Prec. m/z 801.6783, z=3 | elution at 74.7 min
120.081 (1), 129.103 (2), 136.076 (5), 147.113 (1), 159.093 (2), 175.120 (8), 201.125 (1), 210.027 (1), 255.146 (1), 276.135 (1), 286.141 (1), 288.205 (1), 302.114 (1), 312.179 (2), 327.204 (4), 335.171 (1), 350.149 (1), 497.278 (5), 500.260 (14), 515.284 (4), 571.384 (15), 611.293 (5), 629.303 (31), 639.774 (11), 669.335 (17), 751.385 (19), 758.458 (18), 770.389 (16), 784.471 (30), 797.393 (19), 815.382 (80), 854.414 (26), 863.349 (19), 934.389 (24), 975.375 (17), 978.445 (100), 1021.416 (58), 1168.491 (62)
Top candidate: ATSM[+15.9949]DHGMQYSSIYWETSHR [0.65] / ATSMDHGM[+15.9949]QYSSIYWETSHR [0.25]
The doubt is over which residue is modified.
Observed mass: 2402.013 Da
Assignments (first sequence): 136.076 imm Y, 159.093 imm W, 175.120 y1, 201.125 internal-SI, 312.179 y2, 350.149 internal-YW, 500.260 y4, 611.293 y5-H2O, 629.303 y5, 815.382 y6, 975.375 b9, 978.445 y7

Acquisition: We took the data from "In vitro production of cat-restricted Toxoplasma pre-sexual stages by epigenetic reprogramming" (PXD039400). Species listed for the study: Homo sapiens and Toxoplasma gondii RH. Sample conditions: strain: RH AP2XII-1 mAID / AP2XI-2 mAID; material: infected human foreskin fibroblast cells; genotype: AP2XII-1 and AP2XI-2 conditional double knockdown (auxin-inducible degron); treatment: indole-3-acetic acid (AP2 depletion); time: 48 h; medium: DMEM with 10% fetal bovine serum. Peptides were produced with trypsin as the protease. Measurements were performed with Q Exactive HF as the instrument.